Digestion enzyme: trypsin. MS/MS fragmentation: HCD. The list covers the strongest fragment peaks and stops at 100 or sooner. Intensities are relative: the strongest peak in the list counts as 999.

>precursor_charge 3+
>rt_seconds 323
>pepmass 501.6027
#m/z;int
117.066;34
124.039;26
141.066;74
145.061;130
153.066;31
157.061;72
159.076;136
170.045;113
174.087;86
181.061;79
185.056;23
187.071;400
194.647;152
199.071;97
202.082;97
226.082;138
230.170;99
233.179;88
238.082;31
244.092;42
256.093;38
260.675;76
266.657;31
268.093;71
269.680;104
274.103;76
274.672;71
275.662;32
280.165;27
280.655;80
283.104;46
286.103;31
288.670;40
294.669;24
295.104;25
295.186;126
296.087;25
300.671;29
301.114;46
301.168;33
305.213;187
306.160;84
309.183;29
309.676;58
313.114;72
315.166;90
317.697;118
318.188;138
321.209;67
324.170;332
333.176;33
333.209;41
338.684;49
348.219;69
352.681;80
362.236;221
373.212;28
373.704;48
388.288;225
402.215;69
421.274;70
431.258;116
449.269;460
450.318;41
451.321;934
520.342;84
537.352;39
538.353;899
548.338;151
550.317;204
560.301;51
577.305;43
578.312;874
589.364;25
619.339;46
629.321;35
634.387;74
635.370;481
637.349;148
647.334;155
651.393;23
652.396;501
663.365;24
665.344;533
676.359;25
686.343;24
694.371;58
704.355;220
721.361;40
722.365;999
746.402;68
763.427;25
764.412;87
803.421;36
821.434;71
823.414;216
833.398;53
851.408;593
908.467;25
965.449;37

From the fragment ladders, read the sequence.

Since the precursor at m/z 501.6027 has charge 3+, its neutral mass is 1501.786 Da.

The y ladder begins at 19.018 (water plus a proton) and is read from the C-terminus:
y1 451.321: +432.303 = K(+304.21)
y2 538.353: +87.032 = S
y3 652.396: +114.043 = N
Last y -> MH+ (whole peptide): 850.40 = residues not identified by this step

b fragments, read from the N-terminus, starting with one proton (1.007):
b1 362.236: +361.229 = G with the terminal +304.21
b2 449.269: +87.033 = S
b3 578.312: +129.043 = E
b4 665.344: +87.032 = S
b5 722.365: +57.021 = G
b6 851.408: +129.043 = E
b7 965.449: +114.041 = N
What is left from the last b ion to MH+ less water: 519.33 = possibly K(+304.21) + S (order not shown)

Peptide matched to the spectrum: [+304.2071]-GSESGENSK[+304.2071], computed mass 1501.787 Da.

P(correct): 99%
Annotation: {"451.321": "y1", "538.353": "y2", "269.680": "y2++", "652.396": "y3", "362.236": "b1", "449.269": "b2", "578.312": "b3", "665.344": "b4", "722.365": "b5", "851.408": "b6", "965.449": "b7", "520.342": "y2-H2O", "260.675": "y2-H2O++", "634.387": "y3-H2O", "635.370": "y3-NH3", "317.697": "y3-H2O++", "318.188": "y3-NH3++", "763.427": "y4-H2O", "764.412": "y4-NH3", "821.434": "y5-NH3", "908.467": "y6-NH3", "431.258": "b2-H2O", "560.301": "b3-H2O", "647.334": "b4-H2O", "704.355": "b5-H2O", "833.398": "b6-H2O", "421.274": "a2", "550.317": "a3", "637.349": "a4", "694.371": "a5", "823.414": "a6", "117.066": "internal-SG-CO", "145.061": "internal-SG", "159.076": "internal-GE-CO", "174.087": "internal-NS-CO", "187.071": "internal-GE", "202.082": "internal-NS", "226.082": "internal-EN-H2O", "244.092": "internal-EN", "256.093": "internal-ESG-H2O", "274.103": "internal-ESG", "283.104": "internal-GEN-H2O", "301.114": "internal-GEN", "305.213": "tag ion"}